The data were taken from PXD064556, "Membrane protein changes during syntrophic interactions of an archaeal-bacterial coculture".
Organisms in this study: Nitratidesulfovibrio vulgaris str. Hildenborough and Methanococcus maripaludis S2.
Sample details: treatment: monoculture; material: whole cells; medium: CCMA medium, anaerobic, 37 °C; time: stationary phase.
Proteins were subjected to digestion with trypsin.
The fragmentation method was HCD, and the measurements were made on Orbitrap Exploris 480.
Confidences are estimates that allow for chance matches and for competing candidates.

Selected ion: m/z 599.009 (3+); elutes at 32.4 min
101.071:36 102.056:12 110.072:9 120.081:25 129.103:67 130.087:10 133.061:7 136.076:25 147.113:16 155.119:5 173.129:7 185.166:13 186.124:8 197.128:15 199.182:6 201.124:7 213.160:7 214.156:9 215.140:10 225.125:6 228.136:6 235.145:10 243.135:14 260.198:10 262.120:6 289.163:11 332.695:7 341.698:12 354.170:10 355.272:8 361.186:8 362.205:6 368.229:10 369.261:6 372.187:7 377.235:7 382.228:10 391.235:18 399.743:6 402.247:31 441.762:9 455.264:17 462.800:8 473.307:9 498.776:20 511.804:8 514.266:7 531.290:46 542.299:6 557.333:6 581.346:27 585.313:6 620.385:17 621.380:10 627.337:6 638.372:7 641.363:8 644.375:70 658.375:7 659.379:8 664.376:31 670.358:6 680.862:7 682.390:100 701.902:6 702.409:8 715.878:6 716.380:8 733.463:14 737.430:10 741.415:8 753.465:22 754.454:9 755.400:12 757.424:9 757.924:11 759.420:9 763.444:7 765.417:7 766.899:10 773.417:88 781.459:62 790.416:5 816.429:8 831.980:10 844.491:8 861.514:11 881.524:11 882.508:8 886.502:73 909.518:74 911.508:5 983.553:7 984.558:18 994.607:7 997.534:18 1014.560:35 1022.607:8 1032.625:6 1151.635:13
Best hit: VRIPDTVQIEIELRN
Probability: 99%
Chemical formula: C78H135N23O25
Share of listed intensity explained: 63%
Source protein: Small ribosomal subunit protein uS10 (rps10, Q6LXI0)
Measured neutral mass: 1794.005 Da
Order taken from the database: V1-I3, P4-D5
Interpreted peaks:
101.071,Imm-Q
102.056,Imm-E
120.081,b2-NH3++
133.061,y1
173.129,internal-TV-CO
201.124,internal-TV
215.140,internal-IE-CO
225.125,internal-IE-H2O
228.136,internal-VQ
243.135,internal-IE
289.163,y2
332.695,b6-H2O++
341.698,b6++
369.261,b3
382.228,b7-H2O++
391.235,b7++
402.247,y3
455.264,b8++
498.776,y8-H2O++
511.804,b9++
514.266,y4-NH3
531.290,y4
581.346,b5
644.375,y5
664.376,b6-H2O
682.390,b6
753.465,a7
755.400,y6-H2O
763.444,b7-H2O
773.417,y6
781.459,b7
831.980,b14++
881.524,a8
886.502,y7
909.518,b8
994.607,a9
997.534,y8-NH3
1014.560,y8
1022.607,b9
1151.635,b10